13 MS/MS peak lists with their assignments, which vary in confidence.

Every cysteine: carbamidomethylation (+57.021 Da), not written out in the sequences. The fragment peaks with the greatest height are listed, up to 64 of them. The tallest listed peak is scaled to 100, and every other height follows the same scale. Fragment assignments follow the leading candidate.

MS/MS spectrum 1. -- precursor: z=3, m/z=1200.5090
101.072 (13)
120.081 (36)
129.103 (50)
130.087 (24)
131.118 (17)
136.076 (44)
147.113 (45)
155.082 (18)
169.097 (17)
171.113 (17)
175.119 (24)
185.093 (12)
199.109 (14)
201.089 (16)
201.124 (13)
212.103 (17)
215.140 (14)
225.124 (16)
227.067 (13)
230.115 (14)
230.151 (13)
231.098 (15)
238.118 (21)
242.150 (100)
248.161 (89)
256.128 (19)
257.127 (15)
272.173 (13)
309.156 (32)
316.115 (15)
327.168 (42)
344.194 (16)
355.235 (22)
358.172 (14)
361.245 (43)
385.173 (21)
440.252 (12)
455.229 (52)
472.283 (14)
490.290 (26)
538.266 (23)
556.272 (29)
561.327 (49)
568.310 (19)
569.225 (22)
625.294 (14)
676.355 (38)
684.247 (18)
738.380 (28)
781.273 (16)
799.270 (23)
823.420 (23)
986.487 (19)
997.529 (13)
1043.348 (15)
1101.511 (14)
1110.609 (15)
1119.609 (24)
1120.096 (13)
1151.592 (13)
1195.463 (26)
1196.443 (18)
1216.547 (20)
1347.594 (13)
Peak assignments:
- 147.113: y1
- 248.161: y2
- 361.245: y3
- 490.290: y4
- 561.327: y5
- 676.355: y6
- 823.420: y7
- 986.487: y8
- 1101.511: y9
- 1216.547: y10
- 1347.594: y11
- 242.150: b2
- 355.235: b3
- 997.529: b9
- 1110.609: b10
- 129.103: y1-H2O
- 130.087: y1-NH3
- 230.151: y2-H2O
- 472.283: y4-H2O
- 1195.463: y21-H3PO4²⁺
- 225.124: b2-NH3
- 155.082: PG internal
- 171.113: PT-CO internal
- 199.109: PT internal
- 201.089: AE internal
- 201.124: SL internal
- 212.103: TQ-H2O internal
- 215.140: IT internal
- 230.115: TQ internal
- 231.098: TE internal
- 238.118: PGT-H2O internal
- 256.128: PGT internal
- 257.127: QQ internal
- 309.156: PTQ-H2O internal
- 316.115: DAE internal
- 327.168: PTQ internal
- 358.172: TQQ internal
- 385.173: PGTE internal
- 440.252: QLPT internal
- 455.229: PTQQ internal
- 556.272: PTQQT internal
- 101.072: immonium Q
- 120.081: immonium F
- 136.076: immonium Y
Sequence: LQLPTQQTSLPGTES(+79.97)DDDEDMDDYFDAEITK at M+2
ID confidence: 0.60
Other possibilities: LQLPTQQTSLPGT(+79.97)ESDDDEDMDDYFDAEITK at M+2 - 0.35
Localization is not certain.

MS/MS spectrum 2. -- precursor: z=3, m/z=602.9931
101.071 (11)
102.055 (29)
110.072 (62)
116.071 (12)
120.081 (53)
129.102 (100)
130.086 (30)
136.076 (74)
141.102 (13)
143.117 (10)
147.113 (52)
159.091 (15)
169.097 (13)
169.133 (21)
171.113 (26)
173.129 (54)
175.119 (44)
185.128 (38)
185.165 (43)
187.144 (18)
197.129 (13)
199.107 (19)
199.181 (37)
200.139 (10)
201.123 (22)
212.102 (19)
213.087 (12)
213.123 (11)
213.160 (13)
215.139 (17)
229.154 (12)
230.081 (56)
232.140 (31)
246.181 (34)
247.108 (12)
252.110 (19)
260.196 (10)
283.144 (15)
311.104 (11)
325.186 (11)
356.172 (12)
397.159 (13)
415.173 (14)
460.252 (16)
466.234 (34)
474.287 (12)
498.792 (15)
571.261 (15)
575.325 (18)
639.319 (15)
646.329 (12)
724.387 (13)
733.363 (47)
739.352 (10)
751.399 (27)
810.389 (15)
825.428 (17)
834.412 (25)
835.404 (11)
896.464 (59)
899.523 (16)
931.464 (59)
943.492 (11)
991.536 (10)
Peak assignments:
- 147.113: y1
- 246.181: y2
- 474.287: y4
- 899.523: y8
- 498.792: y9²⁺
- 356.172: b3
- 571.261: b5
- 739.352: b7
- 810.389: b8
- 129.102: y1-H2O
- 130.086: y1-NH3
- 229.154: y2-NH3
- 325.186: PNI internal
- 101.071: immonium Q
- 110.072: immonium H
- 120.081: immonium F
Sequence: FAHQSPAAPPNITIDVK at M+1
ID confidence: 0.99
PTMs: none; Explained intensity: 29%; Order taken from the database: F1-H3, Q4-S5, P6-A7, P10-T13, I14-D15

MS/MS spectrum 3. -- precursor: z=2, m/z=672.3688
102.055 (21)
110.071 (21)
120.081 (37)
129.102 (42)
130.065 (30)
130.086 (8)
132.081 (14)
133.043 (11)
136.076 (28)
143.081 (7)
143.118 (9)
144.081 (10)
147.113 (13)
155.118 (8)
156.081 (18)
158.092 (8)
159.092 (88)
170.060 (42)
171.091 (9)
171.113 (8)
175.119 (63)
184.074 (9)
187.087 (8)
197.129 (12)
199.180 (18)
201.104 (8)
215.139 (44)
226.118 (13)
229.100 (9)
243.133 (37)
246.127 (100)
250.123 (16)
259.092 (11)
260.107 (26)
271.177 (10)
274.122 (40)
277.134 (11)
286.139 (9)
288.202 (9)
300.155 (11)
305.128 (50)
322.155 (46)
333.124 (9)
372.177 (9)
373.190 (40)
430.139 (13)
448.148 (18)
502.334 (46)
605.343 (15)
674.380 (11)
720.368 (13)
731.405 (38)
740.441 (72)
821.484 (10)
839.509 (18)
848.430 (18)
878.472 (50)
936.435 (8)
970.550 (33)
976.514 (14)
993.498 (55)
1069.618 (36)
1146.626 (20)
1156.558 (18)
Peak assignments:
- 175.119: y1
- 288.202: y2
- 740.441: y7
- 839.509: y8
- 970.550: y9
- 1069.618: y10
- 274.122: b2
- 373.190: b3
- 158.092: y1-NH3
- 271.177: y2-NH3
- 133.043: a1
- 246.127: a2
Sequence: CIVMVPQIGGLR at M+1
ID confidence: 0.99
PTMs: only the fixed ones; Explained intensity: 28%; Order taken from the database: C1-I2, P6-G10

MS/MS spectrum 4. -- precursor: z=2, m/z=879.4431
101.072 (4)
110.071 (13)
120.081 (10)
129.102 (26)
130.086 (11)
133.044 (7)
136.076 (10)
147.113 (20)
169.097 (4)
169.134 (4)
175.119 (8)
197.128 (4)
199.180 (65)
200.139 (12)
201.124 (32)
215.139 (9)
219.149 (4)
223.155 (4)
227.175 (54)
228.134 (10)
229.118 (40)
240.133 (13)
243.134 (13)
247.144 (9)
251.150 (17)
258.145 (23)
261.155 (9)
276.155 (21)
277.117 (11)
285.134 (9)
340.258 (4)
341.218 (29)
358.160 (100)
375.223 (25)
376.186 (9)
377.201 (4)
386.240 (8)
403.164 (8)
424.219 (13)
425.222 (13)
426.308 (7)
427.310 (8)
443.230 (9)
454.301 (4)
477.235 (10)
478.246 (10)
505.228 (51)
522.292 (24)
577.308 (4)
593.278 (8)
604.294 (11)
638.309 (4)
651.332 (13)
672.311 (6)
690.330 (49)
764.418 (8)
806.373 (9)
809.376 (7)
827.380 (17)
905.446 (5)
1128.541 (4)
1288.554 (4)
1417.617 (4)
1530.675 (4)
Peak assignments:
- 147.113: y1
- 276.155: y2
- 377.201: y3
- 478.246: y4
- 593.278: y5
- 690.330: y6
- 827.380: y7
- 1128.541: y10
- 1417.617: y12
- 227.175: b2
- 340.258: b3
- 129.102: y1-H2O
- 130.086: y1-NH3
- 258.145: y2-H2O
- 672.311: y6-H2O
- 809.376: y7-H2O
- 199.180: a2
- 403.164: IEC internal
- 110.071: immonium H
- 133.044: immonium C(cam)
Sequence: LIIECSTIHPDTTEK at M+1
ID confidence: 0.99
PTMs: only the fixed ones; Explained intensity: 37%; Order taken from the database: E4-C5, S6-I8

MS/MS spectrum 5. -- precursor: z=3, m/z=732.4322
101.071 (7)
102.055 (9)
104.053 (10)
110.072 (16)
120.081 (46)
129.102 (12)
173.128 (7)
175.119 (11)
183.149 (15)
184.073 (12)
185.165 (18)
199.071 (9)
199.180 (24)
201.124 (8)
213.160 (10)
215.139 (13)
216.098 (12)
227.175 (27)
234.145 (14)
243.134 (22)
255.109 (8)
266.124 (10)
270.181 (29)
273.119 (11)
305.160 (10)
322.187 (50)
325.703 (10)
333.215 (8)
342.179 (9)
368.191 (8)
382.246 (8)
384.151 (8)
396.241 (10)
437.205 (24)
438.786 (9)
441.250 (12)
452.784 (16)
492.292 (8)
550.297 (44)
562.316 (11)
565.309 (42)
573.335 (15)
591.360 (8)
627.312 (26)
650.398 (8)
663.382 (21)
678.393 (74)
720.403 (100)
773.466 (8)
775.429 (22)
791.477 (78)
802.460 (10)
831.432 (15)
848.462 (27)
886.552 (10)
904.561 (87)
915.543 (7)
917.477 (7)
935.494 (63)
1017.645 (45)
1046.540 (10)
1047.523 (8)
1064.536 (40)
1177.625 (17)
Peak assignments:
- 322.187: y2
- 550.297: y4
- 663.382: y5
- 720.403: y6
- 848.462: y7
- 935.494: y8
- 1064.536: y9
- 1177.625: y10
- 201.124: b2
- 565.309: b5
- 678.393: b6
- 791.477: b7
- 396.241: b7²⁺
- 904.561: b8
- 452.784: b8²⁺
- 1017.645: b9
- 305.160: y2-NH3
- 831.432: y7-NH3
- 917.477: y8-H2O
- 773.466: b7-H2O
- 886.552: b8-H2O
- 173.128: a2
- 650.398: a6
- 185.165: IV-CO internal
- 199.180: II-CO internal
- 213.160: IV internal
- 215.139: LE-CO internal
- 216.098: SQ internal
- 227.175: II internal
- 243.134: LE internal
- 255.109: SQG-H2O internal
- 266.124: HQ internal
- 273.119: SQG internal
- 492.292: HQII internal
- 101.071: immonium Q
- 102.055: immonium E
- 110.072: immonium H
- 120.081: immonium F
Sequence: SIVHQIILLLESQGLLDRF at M+1
ID confidence: 0.99
PTMs: none; Explained intensity: 76%; Order taken from the database: S1-I2, V3-Q5, L16-D17, R18-F19

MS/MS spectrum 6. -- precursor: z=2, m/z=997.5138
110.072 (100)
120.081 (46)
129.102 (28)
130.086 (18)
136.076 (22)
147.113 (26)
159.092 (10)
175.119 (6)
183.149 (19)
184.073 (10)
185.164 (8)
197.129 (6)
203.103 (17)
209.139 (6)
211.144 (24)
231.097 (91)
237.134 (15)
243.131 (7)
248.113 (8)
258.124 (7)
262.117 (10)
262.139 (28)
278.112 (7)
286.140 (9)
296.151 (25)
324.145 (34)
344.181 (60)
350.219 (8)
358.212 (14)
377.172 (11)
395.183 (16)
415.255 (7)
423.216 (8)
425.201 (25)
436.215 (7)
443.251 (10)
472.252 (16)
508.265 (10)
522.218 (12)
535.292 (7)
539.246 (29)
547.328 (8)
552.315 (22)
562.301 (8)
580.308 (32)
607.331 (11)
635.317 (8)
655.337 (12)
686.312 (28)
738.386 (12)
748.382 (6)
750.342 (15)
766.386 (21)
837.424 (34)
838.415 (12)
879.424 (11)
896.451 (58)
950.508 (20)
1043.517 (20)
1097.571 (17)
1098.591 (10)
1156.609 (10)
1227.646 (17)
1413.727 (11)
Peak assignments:
- 147.113: y1
- 262.139: y2
- 425.201: y3
- 539.246: y4
- 686.312: y5
- 896.451: y7
- 1043.517: y8
- 1156.609: y9
- 1227.646: y10
- 1413.727: y11
- 231.097: b2
- 344.181: b3
- 443.251: b4
- 580.308: b5
- 766.386: b6
- 837.424: b7
- 950.508: b8
- 1097.571: b9
- 129.102: y1-H2O
- 130.086: y1-NH3
- 522.218: y4-NH3
- 879.424: y7-NH3
- 562.301: b5-H2O
- 748.382: b6-H2O
- 203.103: a2
- 415.255: a4
- 552.315: a5
- 183.149: PL-CO internal
- 209.139: VH-CO internal
- 211.144: PL internal
- 237.134: VH internal
- 258.124: WA internal
- 262.117: FN internal
- 278.112: NY internal
- 296.151: HW-CO internal
- 324.145: HW internal
- 350.219: LVH internal
- 358.212: LFP internal
- 395.183: HWA internal
- 423.216: VHW internal
- 472.252: PLFN internal
- 508.265: HWAL internal
- 635.317: PLFNY internal
- 750.342: PLFNYD internal
- 110.072: immonium H
- 120.081: immonium F
- 136.076: immonium Y
- 159.092: immonium W
Sequence: TELVHWALFPLFNYDK at M+1
ID confidence: 0.99
PTMs: none; Explained intensity: 88%; Order taken from the database: T1-E2, P10-L11

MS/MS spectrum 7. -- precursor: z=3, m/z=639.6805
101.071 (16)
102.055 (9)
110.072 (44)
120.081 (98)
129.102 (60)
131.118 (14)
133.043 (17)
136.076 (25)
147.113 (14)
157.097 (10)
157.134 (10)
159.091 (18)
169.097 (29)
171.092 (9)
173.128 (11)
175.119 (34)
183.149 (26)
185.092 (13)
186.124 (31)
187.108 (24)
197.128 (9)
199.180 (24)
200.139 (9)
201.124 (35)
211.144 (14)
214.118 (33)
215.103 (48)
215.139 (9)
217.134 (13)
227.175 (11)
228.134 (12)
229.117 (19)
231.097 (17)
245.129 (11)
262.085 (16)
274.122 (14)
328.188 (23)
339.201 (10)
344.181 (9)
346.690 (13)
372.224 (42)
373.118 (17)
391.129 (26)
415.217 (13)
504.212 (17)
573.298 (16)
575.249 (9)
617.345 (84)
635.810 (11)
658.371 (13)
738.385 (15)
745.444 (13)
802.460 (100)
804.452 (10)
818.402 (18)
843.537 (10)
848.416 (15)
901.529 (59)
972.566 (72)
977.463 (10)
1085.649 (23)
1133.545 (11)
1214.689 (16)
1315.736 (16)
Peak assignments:
- 175.119: y1
- 617.345: y5
- 745.444: y6
- 802.460: y7
- 901.529: y8
- 972.566: y9
- 1085.649: y10
- 1214.689: y11
- 1315.736: y12
- 658.371: y12²⁺
- 738.385: y13²⁺
- 215.103: b2
- 328.188: b3
- 187.108: a2
- 228.134: AVG internal
- 344.181: TEL internal
- 373.118: CTE-H2O internal
- 391.129: CTE internal
- 415.217: TELA internal
- 504.212: LCTE internal
- 102.055: immonium E
- 133.043: immonium C(cam)
Sequence: VDILCTELAVGKPITMR at M+1
ID confidence: 0.99
PTMs: only the fixed ones; Explained intensity: 44%; Order taken from the database: V1-D2, P13-M16

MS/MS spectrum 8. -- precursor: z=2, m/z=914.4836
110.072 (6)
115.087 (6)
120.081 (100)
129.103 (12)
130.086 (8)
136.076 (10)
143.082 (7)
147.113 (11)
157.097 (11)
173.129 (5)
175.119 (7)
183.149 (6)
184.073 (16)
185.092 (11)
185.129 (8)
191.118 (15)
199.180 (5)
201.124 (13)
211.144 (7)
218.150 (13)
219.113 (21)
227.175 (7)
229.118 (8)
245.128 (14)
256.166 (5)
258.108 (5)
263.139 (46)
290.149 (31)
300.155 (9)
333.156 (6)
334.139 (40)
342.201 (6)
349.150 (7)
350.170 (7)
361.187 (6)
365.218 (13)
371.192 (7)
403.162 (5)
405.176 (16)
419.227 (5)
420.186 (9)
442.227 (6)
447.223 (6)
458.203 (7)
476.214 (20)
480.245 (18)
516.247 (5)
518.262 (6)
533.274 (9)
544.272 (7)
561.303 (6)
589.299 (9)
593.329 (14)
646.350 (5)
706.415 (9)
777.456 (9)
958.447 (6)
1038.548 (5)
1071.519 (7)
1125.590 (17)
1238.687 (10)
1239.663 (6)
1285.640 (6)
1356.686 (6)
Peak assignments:
- 147.113: y1
- 218.150: y2
- 365.218: y3
- 480.245: y4
- 593.329: y5
- 706.415: y6
- 777.456: y7
- 1125.590: y10
- 1238.687: y11
- 143.082: b2
- 290.149: b3
- 361.187: b4
- 476.214: b5
- 589.299: b6
- 129.103: y1-H2O
- 130.086: y1-NH3
- 201.124: y2-NH3
- 458.203: b5-H2O
- 115.087: a2
- 561.303: a6
- 185.129: AL internal
- 191.118: AF-CO internal
- 199.180: II-CO internal
- 219.113: AF internal
- 227.175: II internal
- 229.118: DI internal
- 300.155: ADI internal
- 333.156: NFA internal
- 334.139: FAD internal
- 342.201: DII internal
- 349.150: SNF internal
- 405.176: AFAD internal
- 420.186: SNFA internal
- 447.223: FADI internal
- 120.081: immonium F
Sequence: AAFADIISNFALLDFAK at M+1
ID confidence: 0.99
PTMs: none; Explained intensity: 67%; Order taken from the database: S8-F10

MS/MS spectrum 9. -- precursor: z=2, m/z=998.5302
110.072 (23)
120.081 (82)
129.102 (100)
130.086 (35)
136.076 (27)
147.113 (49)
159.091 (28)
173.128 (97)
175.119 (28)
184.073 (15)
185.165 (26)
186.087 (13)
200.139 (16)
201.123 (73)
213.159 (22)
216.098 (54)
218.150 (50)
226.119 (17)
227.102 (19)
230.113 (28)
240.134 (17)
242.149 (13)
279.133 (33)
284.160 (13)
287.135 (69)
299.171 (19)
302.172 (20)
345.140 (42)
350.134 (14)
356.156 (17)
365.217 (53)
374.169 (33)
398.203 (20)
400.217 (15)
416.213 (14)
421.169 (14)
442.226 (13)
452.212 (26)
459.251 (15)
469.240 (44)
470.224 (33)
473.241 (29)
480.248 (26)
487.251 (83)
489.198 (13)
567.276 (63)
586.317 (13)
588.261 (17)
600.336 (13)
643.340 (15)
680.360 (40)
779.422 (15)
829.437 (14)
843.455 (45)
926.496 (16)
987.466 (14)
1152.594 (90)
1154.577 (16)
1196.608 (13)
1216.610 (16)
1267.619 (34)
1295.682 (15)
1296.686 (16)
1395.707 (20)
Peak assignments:
- 147.113: y1
- 218.150: y2
- 365.217: y3
- 480.248: y4
- 567.276: y5
- 680.360: y6
- 779.422: y7
- 926.496: y8
- 1152.594: y10
- 1267.619: y11
- 1395.707: y12
- 201.123: b2
- 302.172: b3
- 416.213: b4
- 487.251: b5
- 600.336: b6
- 843.455: b8
- 1216.610: b11
- 129.102: y1-H2O
- 130.086: y1-NH3
- 200.139: y2-H2O
- 284.160: b3-H2O
- 398.203: b4-H2O
- 469.240: b5-H2O
- 470.224: b5-NH3
- 173.128: a2
- 185.165: VI-CO internal
- 186.087: NA internal
- 213.159: VI internal
- 216.098: TN internal
- 227.102: PE internal
- 287.135: TNA internal
- 299.171: NAL internal
- 350.134: SDF internal
- 374.169: PEF internal
- 400.217: ITNA internal
- 421.169: SDFA internal
- 473.241: PEFV internal
- 489.198: DPEF internal
- 120.081: immonium F
Sequence: SITNALKDPEFVISDFAK at M+1
ID confidence: 0.99
PTMs: none; Explained intensity: 76%; Order taken from the database: S1-I2, P9-E10

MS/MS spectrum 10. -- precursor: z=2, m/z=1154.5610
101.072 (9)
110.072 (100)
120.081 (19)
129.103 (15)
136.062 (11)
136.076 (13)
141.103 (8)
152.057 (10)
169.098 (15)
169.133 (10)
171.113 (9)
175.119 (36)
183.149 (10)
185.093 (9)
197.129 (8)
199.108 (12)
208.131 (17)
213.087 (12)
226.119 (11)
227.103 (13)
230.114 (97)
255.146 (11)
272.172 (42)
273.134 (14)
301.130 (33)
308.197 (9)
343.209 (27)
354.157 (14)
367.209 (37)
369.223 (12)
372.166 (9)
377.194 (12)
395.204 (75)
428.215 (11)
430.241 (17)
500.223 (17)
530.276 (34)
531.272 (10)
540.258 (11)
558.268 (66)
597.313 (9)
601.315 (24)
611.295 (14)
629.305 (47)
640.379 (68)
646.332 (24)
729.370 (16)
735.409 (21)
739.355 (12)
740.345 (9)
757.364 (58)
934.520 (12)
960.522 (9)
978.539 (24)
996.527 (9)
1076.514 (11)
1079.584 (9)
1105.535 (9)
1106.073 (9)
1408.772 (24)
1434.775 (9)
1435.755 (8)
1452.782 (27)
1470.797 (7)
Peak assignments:
- 175.119: y1
- 272.172: y2
- 343.209: y3
- 430.241: y4
- 640.379: y6
- 1076.514: y10
- 395.204: b4
- 558.268: b5
- 629.305: b6
- 757.364: b7
- 255.146: y2-NH3
- 978.539: y10-H3PO4
- 1079.584: y11-H3PO4
- 1452.782: y14-H3PO4
- 377.194: b4-H2O
- 540.258: b5-H2O
- 611.295: b6-H2O
- 739.355: b7-H2O
- 367.209: a4
- 530.276: a5
- 729.370: a7
- 141.103: PA-CO internal
- 169.098: PA internal
- 171.113: TP-CO internal
- 199.108: TP internal
- 226.119: QP internal
- 273.134: HY-CO internal
- 301.130: HY internal
- 372.166: HYA internal
- 500.223: HYAQ internal
- 101.072: immonium Q
- 110.072: immonium H
- 136.076: immonium Y
Sequence: TGVHYAQPYLTPATS(+79.97)PLSAPR at M+1
ID confidence: 0.90
Other possibilities: TGVHYAQPYLTPAT(+79.97)SPLSAPR at M+1 - 0.05
Localization is not certain.
PTMs: phosphorylation on S15; Explained intensity: 66%; Order taken from the database: T1-H4, P8-T11, P12-S15, P16-L17

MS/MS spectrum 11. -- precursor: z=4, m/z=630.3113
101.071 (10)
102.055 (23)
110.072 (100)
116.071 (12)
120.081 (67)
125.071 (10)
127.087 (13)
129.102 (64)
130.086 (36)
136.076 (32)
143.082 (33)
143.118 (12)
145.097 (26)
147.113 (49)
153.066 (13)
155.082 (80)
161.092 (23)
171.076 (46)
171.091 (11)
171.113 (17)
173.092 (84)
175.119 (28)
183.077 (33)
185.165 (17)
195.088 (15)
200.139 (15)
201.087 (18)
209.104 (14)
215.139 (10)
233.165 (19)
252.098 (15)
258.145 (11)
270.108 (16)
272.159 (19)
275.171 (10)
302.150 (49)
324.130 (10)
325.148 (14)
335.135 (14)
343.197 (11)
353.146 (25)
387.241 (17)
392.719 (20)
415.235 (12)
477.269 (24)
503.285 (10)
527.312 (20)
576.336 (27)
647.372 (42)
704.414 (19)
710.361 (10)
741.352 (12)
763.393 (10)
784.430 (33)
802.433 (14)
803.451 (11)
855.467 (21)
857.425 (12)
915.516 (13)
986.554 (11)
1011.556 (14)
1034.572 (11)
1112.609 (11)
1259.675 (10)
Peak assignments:
- 147.113: y1
- 477.269: y5
- 576.336: y6
- 647.372: y7
- 784.430: y8
- 392.719: y8²⁺
- 855.467: y9
- 1011.556: y11
- 1112.609: y12
- 1259.675: y13
- 763.393: y15²⁺
- 857.425: y17²⁺
- 201.087: b2
- 129.102: y1-H2O
- 130.086: y1-NH3
- 183.077: b2-H2O
- 270.108: b3-H2O
- 102.055: a1
- 173.092: a2
- 127.087: PG-CO internal
- 143.118: VA-CO internal
- 155.082: PG internal
- 171.113: VA internal
- 195.088: GH internal
- 209.104: AH internal
- 258.145: TGV internal
- 302.150: PGF internal
- 324.130: GHE internal
- 415.235: PGFI internal
- 110.072: immonium H
- 120.081: immonium F
Sequence: EASTPGFIMGHEFTGVAHAVGSSVK at M+2
ID confidence: 0.99
PTMs: none; Explained intensity: 63%; Order taken from the database: E1-A2, S3-I8, M9-G10, H11-E12, G15-V16, G21-V24

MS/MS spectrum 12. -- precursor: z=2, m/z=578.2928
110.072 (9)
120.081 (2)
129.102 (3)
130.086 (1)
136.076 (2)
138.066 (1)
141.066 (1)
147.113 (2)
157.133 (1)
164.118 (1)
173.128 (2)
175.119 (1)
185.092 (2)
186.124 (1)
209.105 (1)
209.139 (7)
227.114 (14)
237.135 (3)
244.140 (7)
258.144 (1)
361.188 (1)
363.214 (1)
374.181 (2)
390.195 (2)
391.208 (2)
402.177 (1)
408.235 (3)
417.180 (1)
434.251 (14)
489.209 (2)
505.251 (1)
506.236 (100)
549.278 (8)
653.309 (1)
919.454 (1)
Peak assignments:
- 147.113: y1
- 390.195: y3
- 919.454: y8
- 237.135: b2
- 653.309: b6
- 129.102: y1-H2O
- 130.086: y1-NH3
- 258.144: y2-H2O
- 209.139: a2
- 110.072: immonium H
Sequence: HVN(+0.98)GMLLNEK
ID confidence: 0.60
Other possibilities: another sequence or form - 0.40

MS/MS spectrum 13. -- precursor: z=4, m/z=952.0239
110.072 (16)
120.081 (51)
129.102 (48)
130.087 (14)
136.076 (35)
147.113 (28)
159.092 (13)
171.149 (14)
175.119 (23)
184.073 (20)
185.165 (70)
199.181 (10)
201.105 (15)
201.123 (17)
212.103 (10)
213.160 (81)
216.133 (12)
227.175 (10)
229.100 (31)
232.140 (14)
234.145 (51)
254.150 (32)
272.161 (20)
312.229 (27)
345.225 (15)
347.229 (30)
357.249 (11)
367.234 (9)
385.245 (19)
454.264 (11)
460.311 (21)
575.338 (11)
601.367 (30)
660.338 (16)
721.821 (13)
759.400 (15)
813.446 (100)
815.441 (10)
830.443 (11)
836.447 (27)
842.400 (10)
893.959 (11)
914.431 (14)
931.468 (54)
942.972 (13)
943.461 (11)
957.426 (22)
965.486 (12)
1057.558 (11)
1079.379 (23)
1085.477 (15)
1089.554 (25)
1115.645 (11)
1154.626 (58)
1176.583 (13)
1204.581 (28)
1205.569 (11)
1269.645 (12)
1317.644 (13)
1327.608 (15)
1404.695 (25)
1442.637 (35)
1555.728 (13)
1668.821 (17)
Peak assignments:
- 147.113: y1
- 914.431: y9
- 213.160: b2
- 312.229: b3
- 129.102: y1-H2O
- 130.087: y1-NH3
- 159.092: y3-H2O²⁺
- 185.165: a2
- 254.150: LSA-H2O internal
- 272.161: LSA internal
- 110.072: immonium H
- 120.081: immonium F
- 136.076: immonium Y
Sequence: VIVVGGGLSGLSAAHTIYLAGGNVVVLDKQGFFGGNSTK at M+2
ID confidence: 0.55
Other possibilities: another sequence or form - 0.45

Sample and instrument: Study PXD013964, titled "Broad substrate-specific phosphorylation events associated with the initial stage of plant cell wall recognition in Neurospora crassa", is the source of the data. Taxonomy: Neurospora crassa. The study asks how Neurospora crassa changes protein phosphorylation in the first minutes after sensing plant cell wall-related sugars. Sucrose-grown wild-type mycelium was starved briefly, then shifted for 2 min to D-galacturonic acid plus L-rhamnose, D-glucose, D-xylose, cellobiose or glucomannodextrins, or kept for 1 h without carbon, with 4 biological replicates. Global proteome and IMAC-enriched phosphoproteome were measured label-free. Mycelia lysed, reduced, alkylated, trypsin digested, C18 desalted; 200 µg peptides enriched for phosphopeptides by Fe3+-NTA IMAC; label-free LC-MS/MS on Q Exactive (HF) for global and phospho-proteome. Proteolytic enzyme: trypsin.